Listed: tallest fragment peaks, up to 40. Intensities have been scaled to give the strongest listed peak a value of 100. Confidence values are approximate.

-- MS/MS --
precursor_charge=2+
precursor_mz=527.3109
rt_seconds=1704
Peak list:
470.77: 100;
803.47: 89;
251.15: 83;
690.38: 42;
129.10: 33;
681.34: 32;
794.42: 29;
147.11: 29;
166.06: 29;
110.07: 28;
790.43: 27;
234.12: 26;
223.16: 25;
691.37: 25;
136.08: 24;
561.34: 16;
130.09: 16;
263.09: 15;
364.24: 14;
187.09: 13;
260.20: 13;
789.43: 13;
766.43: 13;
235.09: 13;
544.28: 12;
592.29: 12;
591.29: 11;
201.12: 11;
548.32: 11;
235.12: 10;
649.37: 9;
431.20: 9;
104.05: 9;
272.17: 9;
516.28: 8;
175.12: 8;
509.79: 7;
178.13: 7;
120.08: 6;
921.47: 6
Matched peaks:
y(1): 147.11
y(2): 260.20
y(5): 561.34
y(7): 803.47
y(8)(2+): 470.77
b(2): 251.15
b(3): 364.24
b(6): 681.34
b(7): 794.42
y(1)-H2O: 129.10
y(1)-NH3: 130.09
a(2): 223.16
a(7): 766.43
internal-LEMG: 431.20
M immonium: 104.05
H immonium: 110.07
Match: LHLEMGLIK - firm, 99%
Precursor error: +1.9 ppm; Cleavages seen: 7 of 8; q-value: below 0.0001; From protein: DNA polymerase III subunit gamma/tau (dnaX, B2URG8); Position in protein: 348-356; Taxon: Akkermansia muciniphila; Neutral mass: 1052.607 Da

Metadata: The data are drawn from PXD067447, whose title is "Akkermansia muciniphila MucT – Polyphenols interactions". Sample origin: Akkermansia muciniphila ATCC BAA-835. The protease used was trypsin. Setup: Orbitrap Exploris 480, HCD.